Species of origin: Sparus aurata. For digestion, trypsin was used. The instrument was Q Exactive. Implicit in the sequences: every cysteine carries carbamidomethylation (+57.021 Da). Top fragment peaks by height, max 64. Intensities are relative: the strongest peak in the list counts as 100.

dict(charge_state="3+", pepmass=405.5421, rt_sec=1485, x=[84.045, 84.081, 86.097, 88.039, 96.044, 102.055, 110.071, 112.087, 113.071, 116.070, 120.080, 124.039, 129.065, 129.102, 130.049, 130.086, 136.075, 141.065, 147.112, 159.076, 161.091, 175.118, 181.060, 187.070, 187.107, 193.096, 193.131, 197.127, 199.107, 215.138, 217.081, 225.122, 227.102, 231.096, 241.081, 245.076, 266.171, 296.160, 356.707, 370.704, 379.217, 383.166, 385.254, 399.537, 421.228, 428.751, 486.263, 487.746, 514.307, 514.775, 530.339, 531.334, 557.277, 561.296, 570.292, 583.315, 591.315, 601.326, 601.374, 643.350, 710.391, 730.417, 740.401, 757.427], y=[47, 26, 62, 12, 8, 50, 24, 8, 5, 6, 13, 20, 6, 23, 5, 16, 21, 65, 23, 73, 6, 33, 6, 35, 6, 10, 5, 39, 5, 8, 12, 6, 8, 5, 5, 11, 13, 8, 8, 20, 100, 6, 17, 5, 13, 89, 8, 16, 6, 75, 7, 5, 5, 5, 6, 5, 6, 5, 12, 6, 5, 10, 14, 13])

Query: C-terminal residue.
Residue: arginine (R).

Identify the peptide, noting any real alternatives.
{"GEGDVPESIRR": "very high"}

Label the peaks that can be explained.
y1 175.118, y4 531.334, y4^2 266.171, y6 757.427, y6^2 379.217, y7^2 428.751, y8^2 486.263, y9^2 514.775, b2 187.070, y4-NH3 514.307, y5-NH3 643.350, y6-NH3 740.401, y6-NH3^2 370.704, y10-H2O^2 570.292, a2 159.076, prec-H2O^3 399.537, VP internal 197.127, PE-CO internal 199.107, ES internal 217.081, PE internal 227.102, PESIR internal 583.315, imm E-H2O 84.045, imm L/I 86.097, imm D 88.039, imm E 102.055, imm R-NH3 112.087